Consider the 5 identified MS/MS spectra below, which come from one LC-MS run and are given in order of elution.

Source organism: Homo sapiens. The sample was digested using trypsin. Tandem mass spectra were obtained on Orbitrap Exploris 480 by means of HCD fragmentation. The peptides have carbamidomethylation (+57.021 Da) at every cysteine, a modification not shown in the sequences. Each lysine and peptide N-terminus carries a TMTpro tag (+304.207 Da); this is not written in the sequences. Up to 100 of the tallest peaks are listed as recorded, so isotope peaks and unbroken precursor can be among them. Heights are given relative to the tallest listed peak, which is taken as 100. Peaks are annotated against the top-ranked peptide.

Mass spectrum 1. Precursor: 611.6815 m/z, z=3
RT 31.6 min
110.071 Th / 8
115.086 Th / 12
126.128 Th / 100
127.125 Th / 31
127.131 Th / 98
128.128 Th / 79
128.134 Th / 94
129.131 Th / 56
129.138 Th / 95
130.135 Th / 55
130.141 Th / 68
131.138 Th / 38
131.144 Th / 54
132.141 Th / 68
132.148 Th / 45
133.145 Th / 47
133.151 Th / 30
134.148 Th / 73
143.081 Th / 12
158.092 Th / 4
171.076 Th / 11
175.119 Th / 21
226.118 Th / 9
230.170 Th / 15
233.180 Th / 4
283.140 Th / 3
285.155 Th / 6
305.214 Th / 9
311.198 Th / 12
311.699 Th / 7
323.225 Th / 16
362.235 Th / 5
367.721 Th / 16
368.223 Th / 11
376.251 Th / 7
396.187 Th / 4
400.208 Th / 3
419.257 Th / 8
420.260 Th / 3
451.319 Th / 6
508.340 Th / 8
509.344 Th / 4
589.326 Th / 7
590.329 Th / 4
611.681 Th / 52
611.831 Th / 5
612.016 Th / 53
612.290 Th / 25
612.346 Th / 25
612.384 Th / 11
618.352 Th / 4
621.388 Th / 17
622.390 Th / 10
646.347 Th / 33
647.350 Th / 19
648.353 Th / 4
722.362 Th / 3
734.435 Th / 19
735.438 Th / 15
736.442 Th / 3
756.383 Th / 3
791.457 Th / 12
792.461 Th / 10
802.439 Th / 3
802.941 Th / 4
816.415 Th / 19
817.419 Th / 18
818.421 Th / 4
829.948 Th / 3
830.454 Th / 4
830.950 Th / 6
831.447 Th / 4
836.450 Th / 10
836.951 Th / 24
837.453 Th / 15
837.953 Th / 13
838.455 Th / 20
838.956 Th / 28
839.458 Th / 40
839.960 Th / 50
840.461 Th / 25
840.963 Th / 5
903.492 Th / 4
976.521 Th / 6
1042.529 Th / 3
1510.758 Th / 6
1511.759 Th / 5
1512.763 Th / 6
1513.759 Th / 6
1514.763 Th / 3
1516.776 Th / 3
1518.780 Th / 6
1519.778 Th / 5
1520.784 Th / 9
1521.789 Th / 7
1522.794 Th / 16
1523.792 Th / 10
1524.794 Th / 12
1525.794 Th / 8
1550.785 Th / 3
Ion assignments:
- 126.128: tag reporter
- 127.125: tag reporter
- 127.131: tag reporter
- 128.128: tag reporter
- 128.134: tag reporter
- 129.131: tag reporter
- 129.138: tag reporter
- 130.135: tag reporter
- 130.141: tag reporter
- 131.138: tag reporter
- 131.144: tag reporter
- 132.141: tag reporter
- 132.148: tag reporter
- 133.145: tag reporter
- 133.151: tag reporter
- 134.148: tag reporter
- 158.092: y1-NH3
- 175.119: y1
- 305.214: whole tag
- 376.251: b1
- 611.681: parent^3
- 612.016: parent^3 13C
- 612.346: parent^3 13C2
ID: ALSSSKQSSSSR (90%)
Mass error: -1.2 ppm | Cleavages seen: 2 of 11 | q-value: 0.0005

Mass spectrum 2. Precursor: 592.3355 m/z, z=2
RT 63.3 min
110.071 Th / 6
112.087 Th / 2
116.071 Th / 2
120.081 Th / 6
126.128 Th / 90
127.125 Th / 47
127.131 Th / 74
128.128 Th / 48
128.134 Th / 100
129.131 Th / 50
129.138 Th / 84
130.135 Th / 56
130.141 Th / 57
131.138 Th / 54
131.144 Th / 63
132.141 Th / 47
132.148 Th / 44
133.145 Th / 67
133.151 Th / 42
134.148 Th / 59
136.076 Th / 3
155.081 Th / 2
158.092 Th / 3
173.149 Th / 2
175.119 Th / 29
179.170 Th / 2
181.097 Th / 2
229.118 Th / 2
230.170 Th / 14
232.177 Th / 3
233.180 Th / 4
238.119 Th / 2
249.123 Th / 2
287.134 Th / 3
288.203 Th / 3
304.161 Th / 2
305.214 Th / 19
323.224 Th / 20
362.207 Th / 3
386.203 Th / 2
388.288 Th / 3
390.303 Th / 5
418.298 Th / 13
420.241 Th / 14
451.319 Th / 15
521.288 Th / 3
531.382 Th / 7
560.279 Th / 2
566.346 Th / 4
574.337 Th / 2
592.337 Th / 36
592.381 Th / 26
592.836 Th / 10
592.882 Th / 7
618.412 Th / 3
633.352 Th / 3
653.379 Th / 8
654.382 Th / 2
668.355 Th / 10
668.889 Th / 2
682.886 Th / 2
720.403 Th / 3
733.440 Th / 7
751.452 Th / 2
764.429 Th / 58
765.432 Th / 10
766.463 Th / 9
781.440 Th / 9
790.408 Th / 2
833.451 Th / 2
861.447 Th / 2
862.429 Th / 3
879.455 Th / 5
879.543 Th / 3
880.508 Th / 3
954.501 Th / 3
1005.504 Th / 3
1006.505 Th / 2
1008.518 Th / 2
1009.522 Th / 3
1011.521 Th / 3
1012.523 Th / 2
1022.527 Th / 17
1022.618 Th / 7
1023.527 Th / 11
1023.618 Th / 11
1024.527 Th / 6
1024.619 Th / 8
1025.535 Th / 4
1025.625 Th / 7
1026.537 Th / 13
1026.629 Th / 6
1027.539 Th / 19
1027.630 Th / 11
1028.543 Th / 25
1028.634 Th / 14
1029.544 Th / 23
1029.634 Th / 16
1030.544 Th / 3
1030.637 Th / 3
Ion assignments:
- 112.087: imm R-NH3
- 120.081: imm F
- 126.128: tag reporter
- 127.125: tag reporter
- 127.131: tag reporter
- 128.128: tag reporter
- 128.134: tag reporter
- 129.131: tag reporter
- 129.138: tag reporter
- 130.135: tag reporter
- 130.141: tag reporter
- 131.138: tag reporter
- 131.144: tag reporter
- 132.141: tag reporter
- 132.148: tag reporter
- 133.145: tag reporter
- 133.151: tag reporter
- 134.148: tag reporter
- 158.092: y1-NH3
- 175.119: y1
- 287.134: y2-NH3
- 304.161: y2
- 305.214: whole tag
- 362.207: int TFL
- 386.203: y3-NH3
- 420.241: b1
- 521.288: b2
- 592.337: parent^2
- 592.836: parent^2 13C
- 668.355: b3
- 764.429: y6
- 765.432: y6 13C
- 781.440: b4
- 880.508: b5
ID: DTFLVER (99%)
Mass error: -0.4 ppm | Cleavages seen: 6 of 6 | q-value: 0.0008

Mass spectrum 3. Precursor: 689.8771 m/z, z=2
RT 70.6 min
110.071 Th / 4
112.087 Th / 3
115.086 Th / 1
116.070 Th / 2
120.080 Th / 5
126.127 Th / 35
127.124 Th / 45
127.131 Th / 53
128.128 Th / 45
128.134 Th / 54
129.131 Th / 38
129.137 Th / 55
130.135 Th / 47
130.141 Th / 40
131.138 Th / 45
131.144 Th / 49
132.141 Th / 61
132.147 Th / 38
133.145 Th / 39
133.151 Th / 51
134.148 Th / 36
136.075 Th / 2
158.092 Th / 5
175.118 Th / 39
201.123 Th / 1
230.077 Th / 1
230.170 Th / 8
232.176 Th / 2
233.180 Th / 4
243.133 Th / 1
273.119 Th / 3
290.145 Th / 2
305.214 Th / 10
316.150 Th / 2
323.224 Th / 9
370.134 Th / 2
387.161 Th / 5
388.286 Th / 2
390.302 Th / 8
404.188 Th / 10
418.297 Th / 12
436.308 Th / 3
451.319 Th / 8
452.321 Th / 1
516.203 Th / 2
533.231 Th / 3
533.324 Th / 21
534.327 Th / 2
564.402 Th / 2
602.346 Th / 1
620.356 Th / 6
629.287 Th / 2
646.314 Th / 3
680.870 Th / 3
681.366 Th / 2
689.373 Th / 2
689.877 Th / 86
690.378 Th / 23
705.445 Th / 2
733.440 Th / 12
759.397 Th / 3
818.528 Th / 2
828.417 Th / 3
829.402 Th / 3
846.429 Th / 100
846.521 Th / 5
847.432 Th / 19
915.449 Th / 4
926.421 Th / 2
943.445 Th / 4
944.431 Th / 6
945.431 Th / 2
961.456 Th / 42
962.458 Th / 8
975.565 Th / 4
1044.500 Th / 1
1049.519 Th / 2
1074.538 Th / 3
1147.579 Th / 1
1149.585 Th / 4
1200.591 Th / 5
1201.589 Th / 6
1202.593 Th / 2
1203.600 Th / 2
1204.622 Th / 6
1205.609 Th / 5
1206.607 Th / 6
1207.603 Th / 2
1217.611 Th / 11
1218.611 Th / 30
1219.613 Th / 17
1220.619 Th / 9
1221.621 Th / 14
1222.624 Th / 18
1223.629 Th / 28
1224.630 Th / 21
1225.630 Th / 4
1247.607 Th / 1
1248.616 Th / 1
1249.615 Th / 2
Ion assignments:
- 112.087: imm R-NH3
- 126.127: tag reporter
- 127.124: tag reporter
- 127.131: tag reporter
- 128.128: tag reporter
- 128.134: tag reporter
- 129.131: tag reporter
- 129.137: tag reporter
- 130.135: tag reporter
- 130.141: tag reporter
- 131.138: tag reporter
- 131.144: tag reporter
- 132.141: tag reporter
- 132.147: tag reporter
- 133.145: tag reporter
- 133.151: tag reporter
- 134.148: tag reporter
- 158.092: y1-NH3
- 175.118: y1
- 201.123: int SL
- 230.077: int ND
- 243.133: int LE
- 273.119: y2-NH3
- 290.145: y2
- 305.214: whole tag
- 316.150: int DSL
- 387.161: y3-NH3
- 390.302: a1
- 404.188: y3
- 418.297: b1
- 516.203: y4-NH3
- 533.231: y4
- 533.324: b2
- 534.327: b2 13C
- 602.346: b3-H2O
- 620.356: b3
- 629.287: y5-NH3
- 646.314: y5
- 680.870: parent-H2O^2
- 681.366: parent-H2O^2 13C
- 689.877: parent^2
- 690.378: parent^2 13C
- 705.445: a4
- 733.440: b4
- 759.397: y6
- 818.528: a5
- 828.417: y7-H2O
- 829.402: y7-NH3
- 846.429: y7
- 846.521: b5
- 847.432: y7 13C
- 943.445: y8-H2O
- 944.431: y8-NH3
- 945.431: y8-NH3 13C
- 961.456: y8
- 962.458: y8 13C
- 975.565: b6
ID: IDSLLENDR (99%)
Mass error: -2.0 ppm | Cleavages seen: 8 of 8 | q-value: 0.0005

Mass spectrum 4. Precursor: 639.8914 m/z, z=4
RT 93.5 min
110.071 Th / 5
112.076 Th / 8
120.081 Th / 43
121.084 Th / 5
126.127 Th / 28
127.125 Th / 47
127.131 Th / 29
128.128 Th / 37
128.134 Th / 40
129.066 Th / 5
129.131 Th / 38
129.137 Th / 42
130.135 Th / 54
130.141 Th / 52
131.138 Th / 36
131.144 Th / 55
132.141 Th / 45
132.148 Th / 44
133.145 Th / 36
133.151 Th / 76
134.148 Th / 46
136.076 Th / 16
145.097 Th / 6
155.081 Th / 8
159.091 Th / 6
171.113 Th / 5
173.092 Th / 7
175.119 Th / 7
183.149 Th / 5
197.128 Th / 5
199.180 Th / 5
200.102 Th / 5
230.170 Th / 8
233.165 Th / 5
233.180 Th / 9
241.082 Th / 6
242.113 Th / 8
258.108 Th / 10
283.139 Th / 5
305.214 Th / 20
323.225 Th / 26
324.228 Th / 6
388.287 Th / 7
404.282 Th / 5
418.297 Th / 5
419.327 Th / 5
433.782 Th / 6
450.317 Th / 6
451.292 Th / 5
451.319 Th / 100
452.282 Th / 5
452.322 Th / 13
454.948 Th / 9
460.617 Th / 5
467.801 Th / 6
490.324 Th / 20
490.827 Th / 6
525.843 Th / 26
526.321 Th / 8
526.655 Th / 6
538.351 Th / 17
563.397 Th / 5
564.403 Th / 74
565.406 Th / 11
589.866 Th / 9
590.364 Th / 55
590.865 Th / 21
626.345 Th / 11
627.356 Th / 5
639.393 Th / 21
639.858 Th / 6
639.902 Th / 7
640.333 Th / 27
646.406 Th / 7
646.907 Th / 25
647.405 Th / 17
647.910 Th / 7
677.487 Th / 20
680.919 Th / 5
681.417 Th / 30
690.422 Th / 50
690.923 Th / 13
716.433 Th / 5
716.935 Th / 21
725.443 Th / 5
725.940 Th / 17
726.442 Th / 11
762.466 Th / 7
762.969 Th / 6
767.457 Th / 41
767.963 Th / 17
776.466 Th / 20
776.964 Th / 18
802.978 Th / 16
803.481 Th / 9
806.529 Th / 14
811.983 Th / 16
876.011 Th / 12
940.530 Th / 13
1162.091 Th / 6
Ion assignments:
- 126.127: tag reporter
- 127.125: tag reporter
- 127.131: tag reporter
- 128.128: tag reporter
- 128.134: tag reporter
- 129.131: tag reporter
- 129.137: tag reporter
- 130.135: tag reporter
- 130.141: tag reporter
- 131.138: tag reporter
- 131.144: tag reporter
- 132.141: tag reporter
- 132.148: tag reporter
- 133.145: tag reporter
- 133.151: tag reporter
- 134.148: tag reporter
- 145.097: int AT-CO
- 155.081: int AT-H2O
- 173.092: int AT
- 200.102: int AQ
- 258.108: int QE
- 305.214: whole tag
- 433.782: b2^2
- 451.319: y1
- 452.322: y1 13C
- 467.801: y5^2
- 490.324: b3^2
- 490.827: b3^2 13C
- 525.843: b4^2
- 564.403: y2
- 565.406: y2 13C
- 590.364: b5^2
- 590.865: b5^2 13C
- 646.907: b6^2
- 647.405: b6^2 13C
- 647.910: b6^2 13C2
- 677.487: y3
- 681.417: b7-H2O^2
- 690.422: b7^2
- 690.923: b7^2 13C
- 716.935: b8-H2O^2
- 725.940: b8^2
- 726.442: b8^2 13C
- 767.457: b9-H2O^2
- 767.963: b9-H2O^2 13C
- 776.466: b9^2
- 776.964: b9^2 13C
- 802.978: b10-H2O^2
- 803.481: b10-H2O^2 13C
- 806.529: y4
- 811.983: b10^2
- 876.011: b11^2
- 940.530: b12^2
ID: EKIAELSATAQEIIK (99%)
Mass error: +0.4 ppm | Cleavages seen: 13 of 14 | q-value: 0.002

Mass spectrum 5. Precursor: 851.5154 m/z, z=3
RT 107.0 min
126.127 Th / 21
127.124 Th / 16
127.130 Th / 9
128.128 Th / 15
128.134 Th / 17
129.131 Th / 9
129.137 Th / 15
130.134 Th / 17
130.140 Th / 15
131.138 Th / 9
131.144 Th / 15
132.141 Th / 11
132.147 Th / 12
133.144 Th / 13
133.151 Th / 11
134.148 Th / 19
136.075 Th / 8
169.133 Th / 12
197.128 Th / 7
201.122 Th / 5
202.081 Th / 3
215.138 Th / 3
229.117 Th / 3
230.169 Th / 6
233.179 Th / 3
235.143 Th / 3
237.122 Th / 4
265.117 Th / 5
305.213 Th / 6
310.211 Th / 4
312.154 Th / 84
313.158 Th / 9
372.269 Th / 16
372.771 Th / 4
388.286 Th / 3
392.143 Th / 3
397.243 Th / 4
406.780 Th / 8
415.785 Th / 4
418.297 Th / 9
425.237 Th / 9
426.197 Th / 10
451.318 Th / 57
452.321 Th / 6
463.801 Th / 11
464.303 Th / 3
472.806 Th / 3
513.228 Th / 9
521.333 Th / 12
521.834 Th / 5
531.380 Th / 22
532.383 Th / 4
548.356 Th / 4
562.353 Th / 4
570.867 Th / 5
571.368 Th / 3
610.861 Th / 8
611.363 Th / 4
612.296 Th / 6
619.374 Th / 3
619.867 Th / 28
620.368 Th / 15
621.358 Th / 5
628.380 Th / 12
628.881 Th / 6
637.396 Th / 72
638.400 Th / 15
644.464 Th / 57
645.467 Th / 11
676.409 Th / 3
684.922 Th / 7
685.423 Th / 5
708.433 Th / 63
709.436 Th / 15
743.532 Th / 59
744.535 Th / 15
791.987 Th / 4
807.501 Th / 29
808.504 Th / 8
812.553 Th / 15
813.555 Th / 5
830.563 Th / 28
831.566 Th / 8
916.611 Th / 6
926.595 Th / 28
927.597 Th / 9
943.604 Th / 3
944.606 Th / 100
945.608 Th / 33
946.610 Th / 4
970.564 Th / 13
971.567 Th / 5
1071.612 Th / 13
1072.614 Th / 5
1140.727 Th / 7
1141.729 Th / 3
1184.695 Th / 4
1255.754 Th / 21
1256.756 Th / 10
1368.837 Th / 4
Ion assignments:
- 126.127: tag reporter
- 127.124: tag reporter
- 127.130: tag reporter
- 128.128: tag reporter
- 128.134: tag reporter
- 129.131: tag reporter
- 129.137: tag reporter
- 130.134: tag reporter
- 130.140: tag reporter
- 131.138: tag reporter
- 131.144: tag reporter
- 132.141: tag reporter
- 132.147: tag reporter
- 133.144: tag reporter
- 133.151: tag reporter
- 134.148: tag reporter
- 136.075: imm Y
- 169.133: int PV-CO
- 197.128: int PV
- 201.122: int DI-CO
- 202.081: int SN
- 215.138: int LT
- 229.117: int DI
- 237.122: int TY-CO
- 265.117: int TY
- 305.213: whole tag
- 312.154: int PVD
- 313.158: int PVD 13C
- 418.297: b1
- 425.237: int PVDI
- 426.197: int NPVD
- 451.318: y1
- 452.321: y1 13C
- 531.380: b2
- 532.383: b2 13C
- 637.396: y2
- 638.400: y2 13C
- 644.464: b3
- 645.467: b3 13C
- 708.433: y3
- 709.436: y3 13C
- 743.532: b4
- 744.535: b4 13C
- 807.501: y4
- 808.504: y4 13C
- 812.553: b5-H2O
- 813.555: b5-H2O 13C
- 830.563: b5
- 831.566: b5 13C
- 916.611: a6
- 926.595: b6-H2O
- 927.597: b6-H2O 13C
- 944.606: b6
- 945.608: b6 13C
- 946.610: b6 13C2
- 970.564: y5
- 971.567: y5 13C
- 1071.612: y6
- 1072.614: y6 13C
- 1140.727: b8
- 1141.729: b8 13C
- 1184.695: y7
- 1255.754: b9
- 1256.756: b9 13C
- 1368.837: b10
ID: LLIVSNPVDILTYVAWK (85%); else LIIVSNPVDILTYVAWK (15%)
The sequence fits with Ile and with Leu.
Mass error: -1.2 ppm | Cleavages seen: 15 of 16